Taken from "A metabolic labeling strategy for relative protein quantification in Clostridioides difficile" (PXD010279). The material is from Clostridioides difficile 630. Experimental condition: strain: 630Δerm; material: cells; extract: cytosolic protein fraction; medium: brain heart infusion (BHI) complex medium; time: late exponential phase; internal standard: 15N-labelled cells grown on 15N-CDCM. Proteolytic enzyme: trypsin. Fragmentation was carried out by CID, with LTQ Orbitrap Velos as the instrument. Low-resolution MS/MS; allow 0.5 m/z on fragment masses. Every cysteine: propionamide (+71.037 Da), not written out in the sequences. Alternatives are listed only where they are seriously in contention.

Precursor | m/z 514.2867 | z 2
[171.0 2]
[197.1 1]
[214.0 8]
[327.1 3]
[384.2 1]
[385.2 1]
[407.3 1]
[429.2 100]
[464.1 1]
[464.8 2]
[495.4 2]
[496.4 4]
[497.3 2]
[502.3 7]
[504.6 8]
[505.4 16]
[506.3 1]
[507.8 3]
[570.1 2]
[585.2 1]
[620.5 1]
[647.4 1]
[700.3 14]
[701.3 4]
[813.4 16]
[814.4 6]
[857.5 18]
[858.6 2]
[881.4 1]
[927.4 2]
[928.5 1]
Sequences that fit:
#1 VAPLEEEIK (very high)
PTMs: none | Error: -0.9 ppm | Bond coverage: 1 of 8 | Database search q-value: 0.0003 | Protein's organism: Clostridioides difficile | Observed mass: 1026.559 Da
Annotation: 429.2 y7^2+; 857.5 y7; 505.4 p-H2O^2+; 858.6 y7 isotope